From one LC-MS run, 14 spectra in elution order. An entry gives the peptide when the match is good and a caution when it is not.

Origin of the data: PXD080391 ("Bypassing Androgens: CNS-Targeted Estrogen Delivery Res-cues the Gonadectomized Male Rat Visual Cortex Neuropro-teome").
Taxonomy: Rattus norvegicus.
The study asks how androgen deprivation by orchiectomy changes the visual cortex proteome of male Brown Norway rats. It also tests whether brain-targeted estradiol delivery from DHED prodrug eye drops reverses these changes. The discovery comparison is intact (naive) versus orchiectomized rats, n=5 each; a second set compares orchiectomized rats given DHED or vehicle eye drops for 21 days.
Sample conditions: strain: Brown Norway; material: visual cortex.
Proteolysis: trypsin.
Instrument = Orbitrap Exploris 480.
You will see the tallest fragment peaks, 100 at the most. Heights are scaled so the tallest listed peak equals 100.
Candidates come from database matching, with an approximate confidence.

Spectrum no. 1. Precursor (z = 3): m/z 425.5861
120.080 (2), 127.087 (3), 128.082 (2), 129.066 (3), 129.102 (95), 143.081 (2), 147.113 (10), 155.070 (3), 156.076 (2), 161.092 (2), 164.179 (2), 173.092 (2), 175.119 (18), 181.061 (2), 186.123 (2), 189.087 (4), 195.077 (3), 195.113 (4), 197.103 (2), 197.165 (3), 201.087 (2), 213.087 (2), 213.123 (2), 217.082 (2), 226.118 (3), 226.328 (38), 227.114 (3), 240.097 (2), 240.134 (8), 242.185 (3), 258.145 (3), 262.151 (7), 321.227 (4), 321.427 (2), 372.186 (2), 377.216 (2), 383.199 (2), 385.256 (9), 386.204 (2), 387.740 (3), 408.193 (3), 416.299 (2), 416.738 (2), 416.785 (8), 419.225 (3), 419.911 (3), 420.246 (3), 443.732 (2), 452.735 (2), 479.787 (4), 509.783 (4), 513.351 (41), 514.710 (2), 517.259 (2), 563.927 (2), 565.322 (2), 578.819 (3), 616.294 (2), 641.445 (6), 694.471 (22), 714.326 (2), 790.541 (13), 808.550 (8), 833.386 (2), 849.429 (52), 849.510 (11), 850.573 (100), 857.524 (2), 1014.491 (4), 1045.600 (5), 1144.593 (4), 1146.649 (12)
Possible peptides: no reliable match

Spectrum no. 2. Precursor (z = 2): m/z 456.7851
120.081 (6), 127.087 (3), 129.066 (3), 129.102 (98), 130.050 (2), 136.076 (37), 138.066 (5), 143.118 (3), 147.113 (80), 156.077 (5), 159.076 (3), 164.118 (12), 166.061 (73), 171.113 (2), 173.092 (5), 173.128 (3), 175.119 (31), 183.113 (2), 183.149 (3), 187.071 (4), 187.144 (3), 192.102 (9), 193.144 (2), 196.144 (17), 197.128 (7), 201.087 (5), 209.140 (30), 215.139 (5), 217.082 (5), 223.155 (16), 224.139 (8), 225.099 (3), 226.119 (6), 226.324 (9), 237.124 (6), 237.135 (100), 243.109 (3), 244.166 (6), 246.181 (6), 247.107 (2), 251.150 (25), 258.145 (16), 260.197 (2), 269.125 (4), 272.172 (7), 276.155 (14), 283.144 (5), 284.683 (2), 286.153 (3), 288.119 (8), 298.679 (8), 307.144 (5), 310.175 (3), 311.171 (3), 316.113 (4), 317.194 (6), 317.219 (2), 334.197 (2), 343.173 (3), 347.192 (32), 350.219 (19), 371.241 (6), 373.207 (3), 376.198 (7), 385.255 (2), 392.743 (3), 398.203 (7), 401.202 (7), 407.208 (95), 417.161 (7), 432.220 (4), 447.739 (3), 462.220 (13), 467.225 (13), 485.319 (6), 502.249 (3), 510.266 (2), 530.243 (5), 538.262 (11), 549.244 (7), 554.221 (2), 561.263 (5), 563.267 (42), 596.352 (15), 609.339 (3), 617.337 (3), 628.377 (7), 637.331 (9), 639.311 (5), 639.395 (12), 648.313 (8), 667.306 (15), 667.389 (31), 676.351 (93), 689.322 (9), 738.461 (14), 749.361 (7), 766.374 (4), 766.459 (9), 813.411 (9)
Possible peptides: unknown
Part of the spectrum fits: VHLTDAEK, 2+, precursor 456.74. Ions: y1 147.113, b2 237.135, y2 276.155, y3 347.192, b3 350.219, y4 462.220, y5 563.267, b6 637.331, y6 676.351, b7 766.374, y7 813.411

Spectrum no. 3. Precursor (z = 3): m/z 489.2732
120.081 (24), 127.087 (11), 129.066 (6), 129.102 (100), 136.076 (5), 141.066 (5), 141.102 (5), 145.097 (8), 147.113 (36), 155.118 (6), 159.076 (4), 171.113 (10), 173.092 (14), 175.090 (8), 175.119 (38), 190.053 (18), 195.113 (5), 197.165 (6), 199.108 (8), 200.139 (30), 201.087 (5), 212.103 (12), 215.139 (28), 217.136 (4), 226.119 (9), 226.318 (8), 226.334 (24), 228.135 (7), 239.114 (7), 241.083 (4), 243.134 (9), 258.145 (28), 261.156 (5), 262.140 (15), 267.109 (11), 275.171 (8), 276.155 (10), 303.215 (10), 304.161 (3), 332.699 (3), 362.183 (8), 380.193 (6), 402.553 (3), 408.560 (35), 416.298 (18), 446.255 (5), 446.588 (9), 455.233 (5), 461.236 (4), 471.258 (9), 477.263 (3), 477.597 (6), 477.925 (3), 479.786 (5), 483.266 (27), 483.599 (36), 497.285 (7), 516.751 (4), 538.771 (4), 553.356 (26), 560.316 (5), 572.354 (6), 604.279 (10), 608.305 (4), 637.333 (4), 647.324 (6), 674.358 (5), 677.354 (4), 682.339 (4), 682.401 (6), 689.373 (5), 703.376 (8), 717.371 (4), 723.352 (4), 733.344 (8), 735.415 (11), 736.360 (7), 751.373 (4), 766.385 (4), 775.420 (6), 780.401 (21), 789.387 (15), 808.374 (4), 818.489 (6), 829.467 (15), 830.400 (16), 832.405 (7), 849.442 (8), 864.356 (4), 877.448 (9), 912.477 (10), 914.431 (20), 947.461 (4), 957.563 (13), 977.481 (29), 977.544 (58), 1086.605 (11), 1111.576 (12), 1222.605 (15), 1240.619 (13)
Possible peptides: no reliable match

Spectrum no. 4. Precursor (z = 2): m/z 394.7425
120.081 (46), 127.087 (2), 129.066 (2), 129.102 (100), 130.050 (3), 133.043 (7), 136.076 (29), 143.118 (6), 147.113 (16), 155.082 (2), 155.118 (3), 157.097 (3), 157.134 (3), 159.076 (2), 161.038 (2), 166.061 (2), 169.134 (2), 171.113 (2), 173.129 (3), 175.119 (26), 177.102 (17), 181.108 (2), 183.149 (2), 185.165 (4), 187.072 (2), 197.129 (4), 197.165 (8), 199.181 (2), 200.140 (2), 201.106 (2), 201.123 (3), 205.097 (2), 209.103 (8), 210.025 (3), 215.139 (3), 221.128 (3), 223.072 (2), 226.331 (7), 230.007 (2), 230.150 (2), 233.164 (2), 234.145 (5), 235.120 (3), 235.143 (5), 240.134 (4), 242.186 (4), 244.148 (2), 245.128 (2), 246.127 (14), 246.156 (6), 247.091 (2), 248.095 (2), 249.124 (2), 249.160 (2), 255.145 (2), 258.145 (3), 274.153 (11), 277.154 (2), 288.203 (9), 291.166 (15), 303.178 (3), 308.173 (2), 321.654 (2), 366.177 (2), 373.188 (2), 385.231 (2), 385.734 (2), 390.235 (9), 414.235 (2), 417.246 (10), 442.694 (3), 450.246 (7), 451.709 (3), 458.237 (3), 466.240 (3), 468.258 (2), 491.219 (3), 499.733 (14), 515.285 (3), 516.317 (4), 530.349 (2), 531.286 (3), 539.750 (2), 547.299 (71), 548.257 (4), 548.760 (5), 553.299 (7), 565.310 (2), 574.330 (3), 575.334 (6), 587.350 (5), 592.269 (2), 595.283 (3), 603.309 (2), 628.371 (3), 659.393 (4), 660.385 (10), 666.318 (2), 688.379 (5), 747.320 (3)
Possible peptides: none found
Part of the spectrum fits: HAVTGEAVELR, 3+, precursor 394.55. Ions: y1 175.119, b2 209.103, y2 288.203, b3 308.173, y3 417.246, b5 466.240, y4 516.317, y5 587.350, b6 595.283, b7 666.318

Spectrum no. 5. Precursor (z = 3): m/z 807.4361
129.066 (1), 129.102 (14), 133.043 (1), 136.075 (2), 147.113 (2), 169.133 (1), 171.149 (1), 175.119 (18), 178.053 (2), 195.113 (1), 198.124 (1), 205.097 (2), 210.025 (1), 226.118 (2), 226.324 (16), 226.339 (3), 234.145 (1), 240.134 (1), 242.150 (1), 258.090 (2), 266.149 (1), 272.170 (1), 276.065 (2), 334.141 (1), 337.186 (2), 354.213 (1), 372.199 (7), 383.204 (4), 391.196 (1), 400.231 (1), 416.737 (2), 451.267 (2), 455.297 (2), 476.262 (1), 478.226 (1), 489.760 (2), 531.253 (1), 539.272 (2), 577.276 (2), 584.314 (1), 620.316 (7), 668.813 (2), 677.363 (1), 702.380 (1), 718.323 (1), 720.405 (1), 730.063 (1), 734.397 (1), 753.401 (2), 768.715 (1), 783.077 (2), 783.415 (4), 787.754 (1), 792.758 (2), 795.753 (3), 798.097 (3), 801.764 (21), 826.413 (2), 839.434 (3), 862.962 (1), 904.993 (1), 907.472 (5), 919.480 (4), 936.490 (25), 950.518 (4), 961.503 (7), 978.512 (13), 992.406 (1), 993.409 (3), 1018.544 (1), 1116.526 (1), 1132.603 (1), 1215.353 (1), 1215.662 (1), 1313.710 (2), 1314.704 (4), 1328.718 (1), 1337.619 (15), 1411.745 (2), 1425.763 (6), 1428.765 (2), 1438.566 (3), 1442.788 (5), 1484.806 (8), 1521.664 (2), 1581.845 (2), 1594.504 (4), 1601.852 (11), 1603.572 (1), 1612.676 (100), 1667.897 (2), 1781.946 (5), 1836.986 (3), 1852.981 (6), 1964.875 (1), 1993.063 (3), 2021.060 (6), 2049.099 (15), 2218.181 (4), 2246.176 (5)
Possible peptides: no peptide assigned

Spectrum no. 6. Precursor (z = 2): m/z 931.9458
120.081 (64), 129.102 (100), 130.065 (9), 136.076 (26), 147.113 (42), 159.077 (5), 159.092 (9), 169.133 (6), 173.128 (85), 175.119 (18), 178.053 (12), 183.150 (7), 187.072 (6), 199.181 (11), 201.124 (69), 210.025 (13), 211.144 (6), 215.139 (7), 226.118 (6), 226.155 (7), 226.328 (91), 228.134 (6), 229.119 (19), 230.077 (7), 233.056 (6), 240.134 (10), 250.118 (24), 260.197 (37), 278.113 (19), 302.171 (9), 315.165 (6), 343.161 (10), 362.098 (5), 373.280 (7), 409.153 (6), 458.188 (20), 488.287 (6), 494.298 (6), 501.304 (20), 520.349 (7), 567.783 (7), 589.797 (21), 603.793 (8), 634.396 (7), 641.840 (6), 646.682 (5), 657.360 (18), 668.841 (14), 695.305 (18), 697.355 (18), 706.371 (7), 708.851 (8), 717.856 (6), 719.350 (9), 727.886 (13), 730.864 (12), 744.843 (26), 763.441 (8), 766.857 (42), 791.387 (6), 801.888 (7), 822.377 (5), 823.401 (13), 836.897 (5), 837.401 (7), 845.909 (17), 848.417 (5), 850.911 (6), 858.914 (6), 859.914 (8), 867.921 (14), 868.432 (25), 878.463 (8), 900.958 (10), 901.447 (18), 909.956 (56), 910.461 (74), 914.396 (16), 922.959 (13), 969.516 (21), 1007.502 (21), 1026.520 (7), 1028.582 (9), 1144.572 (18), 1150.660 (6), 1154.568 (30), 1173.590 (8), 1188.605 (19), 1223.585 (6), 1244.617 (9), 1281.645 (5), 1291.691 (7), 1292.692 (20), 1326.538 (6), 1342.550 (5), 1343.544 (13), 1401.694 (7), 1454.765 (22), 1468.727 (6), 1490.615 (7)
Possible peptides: none found

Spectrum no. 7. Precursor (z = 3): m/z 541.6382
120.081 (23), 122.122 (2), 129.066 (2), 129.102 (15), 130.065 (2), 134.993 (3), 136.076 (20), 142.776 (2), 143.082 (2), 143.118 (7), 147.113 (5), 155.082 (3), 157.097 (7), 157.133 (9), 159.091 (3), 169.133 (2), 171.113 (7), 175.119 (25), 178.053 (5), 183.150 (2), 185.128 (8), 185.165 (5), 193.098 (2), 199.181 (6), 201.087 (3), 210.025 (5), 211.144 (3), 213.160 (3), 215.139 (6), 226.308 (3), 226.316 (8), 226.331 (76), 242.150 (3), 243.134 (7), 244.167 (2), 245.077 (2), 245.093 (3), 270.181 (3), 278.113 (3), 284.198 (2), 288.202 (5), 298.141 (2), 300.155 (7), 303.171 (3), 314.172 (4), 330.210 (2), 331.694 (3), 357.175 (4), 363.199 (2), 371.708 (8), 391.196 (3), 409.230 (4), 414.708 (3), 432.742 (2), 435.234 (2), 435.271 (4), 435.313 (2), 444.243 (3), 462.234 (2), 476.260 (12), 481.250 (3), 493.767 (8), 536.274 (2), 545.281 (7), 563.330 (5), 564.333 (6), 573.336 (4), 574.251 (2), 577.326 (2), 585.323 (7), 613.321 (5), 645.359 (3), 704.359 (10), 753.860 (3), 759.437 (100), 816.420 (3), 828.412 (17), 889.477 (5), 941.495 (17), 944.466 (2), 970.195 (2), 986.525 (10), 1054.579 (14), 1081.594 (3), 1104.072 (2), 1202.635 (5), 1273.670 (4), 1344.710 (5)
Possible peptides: {"VGLEAVLLSQHPGFR": "secure, 99%"}
Peaks accounted for:
y1	175.119
y4	476.260
y5	613.321
y7	828.412
y7^2+	414.708
y8	941.495
y9	1054.579
y10^2+	577.326
b2	157.097
b3	270.181
a2	129.102
int(AVL)	284.198
int(GLE)	300.155
int(LEA)	314.172
imm F	120.081

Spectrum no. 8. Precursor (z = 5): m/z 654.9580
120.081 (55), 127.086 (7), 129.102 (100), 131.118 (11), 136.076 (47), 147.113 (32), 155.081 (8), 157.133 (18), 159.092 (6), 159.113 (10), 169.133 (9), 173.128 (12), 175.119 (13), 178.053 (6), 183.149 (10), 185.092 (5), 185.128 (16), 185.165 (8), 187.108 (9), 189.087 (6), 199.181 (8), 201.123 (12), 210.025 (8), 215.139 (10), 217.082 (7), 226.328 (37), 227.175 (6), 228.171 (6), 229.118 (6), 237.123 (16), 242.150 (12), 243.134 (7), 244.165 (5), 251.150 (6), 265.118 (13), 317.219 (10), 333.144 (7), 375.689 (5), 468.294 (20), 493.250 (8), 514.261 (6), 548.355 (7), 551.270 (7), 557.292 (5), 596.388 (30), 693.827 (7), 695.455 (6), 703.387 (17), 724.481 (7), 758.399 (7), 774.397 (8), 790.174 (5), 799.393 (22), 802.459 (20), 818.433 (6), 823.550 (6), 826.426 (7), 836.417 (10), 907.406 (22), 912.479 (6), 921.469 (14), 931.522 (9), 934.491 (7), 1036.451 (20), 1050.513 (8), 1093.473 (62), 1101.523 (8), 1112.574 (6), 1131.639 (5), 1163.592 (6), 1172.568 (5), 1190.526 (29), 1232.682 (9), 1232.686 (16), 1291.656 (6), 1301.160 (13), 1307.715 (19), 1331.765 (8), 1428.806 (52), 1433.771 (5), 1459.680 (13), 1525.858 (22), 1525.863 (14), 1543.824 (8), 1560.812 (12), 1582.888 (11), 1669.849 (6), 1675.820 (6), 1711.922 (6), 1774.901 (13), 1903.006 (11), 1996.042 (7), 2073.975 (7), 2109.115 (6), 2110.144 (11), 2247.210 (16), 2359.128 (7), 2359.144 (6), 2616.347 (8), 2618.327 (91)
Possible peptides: unidentified

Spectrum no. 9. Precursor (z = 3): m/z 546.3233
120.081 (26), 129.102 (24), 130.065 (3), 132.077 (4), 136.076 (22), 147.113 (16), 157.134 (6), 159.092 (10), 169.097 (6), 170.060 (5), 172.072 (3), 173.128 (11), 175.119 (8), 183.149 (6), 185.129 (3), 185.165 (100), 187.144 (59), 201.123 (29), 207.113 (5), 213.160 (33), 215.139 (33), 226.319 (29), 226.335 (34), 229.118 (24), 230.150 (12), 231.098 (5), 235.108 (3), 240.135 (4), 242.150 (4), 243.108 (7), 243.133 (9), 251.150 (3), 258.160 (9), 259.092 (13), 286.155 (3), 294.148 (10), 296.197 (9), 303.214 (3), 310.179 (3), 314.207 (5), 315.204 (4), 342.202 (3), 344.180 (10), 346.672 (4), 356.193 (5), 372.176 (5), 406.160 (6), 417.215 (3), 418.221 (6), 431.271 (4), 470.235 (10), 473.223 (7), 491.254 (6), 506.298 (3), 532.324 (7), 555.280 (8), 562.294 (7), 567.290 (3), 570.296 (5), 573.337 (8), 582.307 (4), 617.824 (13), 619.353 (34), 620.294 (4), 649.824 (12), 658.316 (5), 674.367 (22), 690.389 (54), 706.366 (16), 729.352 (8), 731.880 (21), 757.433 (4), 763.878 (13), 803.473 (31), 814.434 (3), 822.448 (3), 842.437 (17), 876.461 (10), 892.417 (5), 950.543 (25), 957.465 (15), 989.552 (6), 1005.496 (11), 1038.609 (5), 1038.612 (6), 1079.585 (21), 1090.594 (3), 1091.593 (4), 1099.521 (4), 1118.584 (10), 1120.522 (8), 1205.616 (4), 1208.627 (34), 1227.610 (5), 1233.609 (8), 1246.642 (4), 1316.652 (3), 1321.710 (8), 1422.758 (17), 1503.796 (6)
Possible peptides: not identified
Part of the spectrum fits: LVTLEEFLASTQRK, 3+, precursor 545.64. Ions: y1 147.113, b2 213.160, y2 303.214, b3 314.207, y3 431.271, y4 532.324, y5 619.353, y6 690.389, y7 803.473, y8 950.543, y9 1079.585, y10 1208.627, y11 1321.710, y12 1422.758

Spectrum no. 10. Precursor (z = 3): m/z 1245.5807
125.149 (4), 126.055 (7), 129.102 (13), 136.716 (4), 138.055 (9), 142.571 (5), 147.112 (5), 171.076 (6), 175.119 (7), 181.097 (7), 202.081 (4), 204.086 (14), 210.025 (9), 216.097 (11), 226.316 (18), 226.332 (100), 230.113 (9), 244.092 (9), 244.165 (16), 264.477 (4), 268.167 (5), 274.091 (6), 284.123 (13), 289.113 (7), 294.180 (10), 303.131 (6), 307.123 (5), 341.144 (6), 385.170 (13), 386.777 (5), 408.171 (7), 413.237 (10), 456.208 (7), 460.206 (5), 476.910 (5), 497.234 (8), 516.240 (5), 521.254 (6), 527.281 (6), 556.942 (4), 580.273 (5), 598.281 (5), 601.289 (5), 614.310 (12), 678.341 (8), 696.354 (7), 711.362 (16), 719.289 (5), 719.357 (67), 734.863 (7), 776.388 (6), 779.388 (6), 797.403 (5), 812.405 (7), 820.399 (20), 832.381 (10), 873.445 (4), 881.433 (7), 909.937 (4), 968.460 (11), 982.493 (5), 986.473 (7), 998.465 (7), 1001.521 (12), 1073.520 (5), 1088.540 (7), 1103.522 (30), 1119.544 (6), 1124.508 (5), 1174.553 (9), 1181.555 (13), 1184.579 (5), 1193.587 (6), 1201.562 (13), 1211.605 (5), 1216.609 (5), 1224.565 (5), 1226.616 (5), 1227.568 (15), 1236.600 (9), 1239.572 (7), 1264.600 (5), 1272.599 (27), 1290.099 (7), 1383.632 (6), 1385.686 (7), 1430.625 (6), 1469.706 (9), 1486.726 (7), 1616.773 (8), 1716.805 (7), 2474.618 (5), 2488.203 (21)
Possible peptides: no reliable match

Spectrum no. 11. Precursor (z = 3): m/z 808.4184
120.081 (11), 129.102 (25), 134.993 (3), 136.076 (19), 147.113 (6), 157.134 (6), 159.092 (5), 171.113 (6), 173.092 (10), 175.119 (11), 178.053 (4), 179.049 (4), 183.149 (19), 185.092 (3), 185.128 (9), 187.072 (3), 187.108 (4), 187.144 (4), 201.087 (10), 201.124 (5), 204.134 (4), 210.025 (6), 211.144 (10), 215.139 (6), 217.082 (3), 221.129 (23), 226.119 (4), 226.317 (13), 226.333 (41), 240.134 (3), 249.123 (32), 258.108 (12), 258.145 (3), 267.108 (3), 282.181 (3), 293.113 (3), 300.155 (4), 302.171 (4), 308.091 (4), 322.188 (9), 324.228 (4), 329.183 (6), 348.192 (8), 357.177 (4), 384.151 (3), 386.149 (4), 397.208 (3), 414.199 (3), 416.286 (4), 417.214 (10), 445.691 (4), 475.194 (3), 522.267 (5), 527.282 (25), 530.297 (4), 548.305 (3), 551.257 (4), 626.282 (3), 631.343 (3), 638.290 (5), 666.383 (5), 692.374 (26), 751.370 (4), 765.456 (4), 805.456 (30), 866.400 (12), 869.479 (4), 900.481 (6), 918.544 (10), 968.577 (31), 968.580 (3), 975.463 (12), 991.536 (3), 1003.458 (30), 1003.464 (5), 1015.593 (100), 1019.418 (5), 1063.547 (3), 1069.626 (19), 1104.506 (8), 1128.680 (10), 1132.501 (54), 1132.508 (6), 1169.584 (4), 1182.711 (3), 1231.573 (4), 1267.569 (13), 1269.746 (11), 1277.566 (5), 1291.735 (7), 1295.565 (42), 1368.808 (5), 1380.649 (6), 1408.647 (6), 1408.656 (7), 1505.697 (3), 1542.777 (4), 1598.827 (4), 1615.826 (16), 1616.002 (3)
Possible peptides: no confident match

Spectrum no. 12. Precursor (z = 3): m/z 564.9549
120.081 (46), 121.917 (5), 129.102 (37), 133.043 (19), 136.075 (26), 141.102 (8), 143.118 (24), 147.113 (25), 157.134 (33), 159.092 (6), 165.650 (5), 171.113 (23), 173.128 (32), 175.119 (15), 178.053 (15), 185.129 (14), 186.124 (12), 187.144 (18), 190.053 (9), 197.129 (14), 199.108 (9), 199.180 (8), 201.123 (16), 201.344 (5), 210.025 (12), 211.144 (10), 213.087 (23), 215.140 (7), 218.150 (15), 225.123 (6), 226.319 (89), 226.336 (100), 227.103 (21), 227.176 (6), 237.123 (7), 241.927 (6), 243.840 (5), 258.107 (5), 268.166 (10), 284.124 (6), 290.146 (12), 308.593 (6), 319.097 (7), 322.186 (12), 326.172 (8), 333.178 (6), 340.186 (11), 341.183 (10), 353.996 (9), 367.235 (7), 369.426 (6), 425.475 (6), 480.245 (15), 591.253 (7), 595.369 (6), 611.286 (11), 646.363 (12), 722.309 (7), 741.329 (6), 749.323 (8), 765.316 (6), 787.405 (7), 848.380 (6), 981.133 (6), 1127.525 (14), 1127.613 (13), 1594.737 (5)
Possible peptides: no confident match

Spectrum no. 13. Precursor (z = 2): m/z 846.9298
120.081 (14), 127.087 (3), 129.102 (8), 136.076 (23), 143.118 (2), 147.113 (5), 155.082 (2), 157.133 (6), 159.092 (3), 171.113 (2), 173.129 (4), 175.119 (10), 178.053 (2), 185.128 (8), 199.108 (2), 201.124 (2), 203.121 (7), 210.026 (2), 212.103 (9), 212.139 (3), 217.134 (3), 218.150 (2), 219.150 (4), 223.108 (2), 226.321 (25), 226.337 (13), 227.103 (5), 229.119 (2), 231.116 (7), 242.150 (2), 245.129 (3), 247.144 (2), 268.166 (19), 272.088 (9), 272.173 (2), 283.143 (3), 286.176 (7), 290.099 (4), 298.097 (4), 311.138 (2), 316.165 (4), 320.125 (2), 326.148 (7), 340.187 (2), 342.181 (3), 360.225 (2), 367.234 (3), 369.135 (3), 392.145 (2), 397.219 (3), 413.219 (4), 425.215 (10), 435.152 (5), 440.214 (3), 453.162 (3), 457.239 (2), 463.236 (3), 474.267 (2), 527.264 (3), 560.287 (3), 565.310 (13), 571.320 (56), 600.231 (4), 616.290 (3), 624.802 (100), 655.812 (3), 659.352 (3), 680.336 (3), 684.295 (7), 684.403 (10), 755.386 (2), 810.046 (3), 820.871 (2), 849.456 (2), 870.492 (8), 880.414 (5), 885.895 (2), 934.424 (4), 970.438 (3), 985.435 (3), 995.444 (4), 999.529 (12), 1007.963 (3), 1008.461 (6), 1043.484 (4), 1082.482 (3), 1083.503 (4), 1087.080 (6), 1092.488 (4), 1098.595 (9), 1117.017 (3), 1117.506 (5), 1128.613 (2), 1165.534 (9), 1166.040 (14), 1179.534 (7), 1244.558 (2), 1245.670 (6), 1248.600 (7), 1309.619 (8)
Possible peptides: unidentified
Part of the spectrum fits: GGPPFAFVEFEDPRDAEDAVYGR, 3+, precursor 847.73. Ions: y1 175.119, b3 212.103, b6 527.264, y5 565.310, y6 680.336, y8 880.414, y9 995.444, y11 1248.600

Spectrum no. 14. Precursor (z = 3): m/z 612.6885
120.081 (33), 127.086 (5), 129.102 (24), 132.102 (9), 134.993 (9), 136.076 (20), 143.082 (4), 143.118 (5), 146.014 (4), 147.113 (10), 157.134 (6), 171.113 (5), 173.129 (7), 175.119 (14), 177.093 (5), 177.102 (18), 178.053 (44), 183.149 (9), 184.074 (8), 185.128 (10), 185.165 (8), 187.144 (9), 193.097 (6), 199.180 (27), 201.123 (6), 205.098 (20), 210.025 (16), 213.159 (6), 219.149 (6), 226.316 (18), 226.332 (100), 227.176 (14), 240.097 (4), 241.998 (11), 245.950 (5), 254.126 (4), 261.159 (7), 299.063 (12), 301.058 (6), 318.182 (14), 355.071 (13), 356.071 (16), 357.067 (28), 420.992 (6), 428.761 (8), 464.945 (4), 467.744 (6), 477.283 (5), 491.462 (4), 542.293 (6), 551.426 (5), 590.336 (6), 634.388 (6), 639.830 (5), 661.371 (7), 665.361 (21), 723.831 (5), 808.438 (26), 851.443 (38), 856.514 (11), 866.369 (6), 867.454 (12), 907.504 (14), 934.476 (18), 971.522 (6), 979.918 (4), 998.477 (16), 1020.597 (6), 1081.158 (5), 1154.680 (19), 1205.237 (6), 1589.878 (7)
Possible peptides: unassigned